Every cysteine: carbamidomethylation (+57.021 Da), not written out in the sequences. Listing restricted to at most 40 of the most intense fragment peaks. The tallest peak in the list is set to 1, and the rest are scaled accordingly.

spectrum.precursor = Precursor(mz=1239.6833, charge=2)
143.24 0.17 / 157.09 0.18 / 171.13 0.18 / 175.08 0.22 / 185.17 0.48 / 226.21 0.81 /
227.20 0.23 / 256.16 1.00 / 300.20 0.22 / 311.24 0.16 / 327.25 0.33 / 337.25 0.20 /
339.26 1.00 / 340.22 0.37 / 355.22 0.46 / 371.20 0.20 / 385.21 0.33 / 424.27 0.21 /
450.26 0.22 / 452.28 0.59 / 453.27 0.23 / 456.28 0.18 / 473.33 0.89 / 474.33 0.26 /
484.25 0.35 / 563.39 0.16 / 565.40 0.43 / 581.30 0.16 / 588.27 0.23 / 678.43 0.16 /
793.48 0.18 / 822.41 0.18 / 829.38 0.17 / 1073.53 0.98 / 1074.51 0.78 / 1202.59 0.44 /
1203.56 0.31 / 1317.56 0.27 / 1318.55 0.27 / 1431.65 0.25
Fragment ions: 175.08 [y(1)], 473.33 [y(4)], 588.27 [y(5)], 829.38 [y(8)], 1073.53 [y(10)], 1202.59 [y(11)], 1317.56 [y(12)], 185.17 [b(2)], 256.16 [b(3)], 355.22 [b(4)], 484.25 [b(5)], 581.30 [b(6)], 822.41 [b(8)], 385.21 [y(3)-NH3], 337.25 [b(4)-H2O], 563.39 [b(6)-H2O], 327.25 [a(4)], 157.09 [a(2) or y(1)-H2O], 456.28 [a(5) or y(4)-NH3], 474.33 [y(4) M+1], 1074.51 [y(10) M+1], 1203.56 [y(11) M+1], 1318.55 [y(12) M+1]
Sequence: ALAVEPQILLLDEPFGALDAQVR
Confidence: 99%
Mods: none | Elemental formula: C113H184N28O34 | Mass error: -0.4 ppm | Bond coverage: 13 of 22 | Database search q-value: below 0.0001 | Observed mass: 2477.352 Da

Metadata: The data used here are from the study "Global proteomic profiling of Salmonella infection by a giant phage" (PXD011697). Conditions of this sample: organism: Salmonella enterica serovar Typhimurium; material: cells; medium: M9CA medium with glucose. Proteolytic enzyme: trypsin. MS used: Orbitrap Fusion Lumos. Fragment tolerance: 0.5 m/z.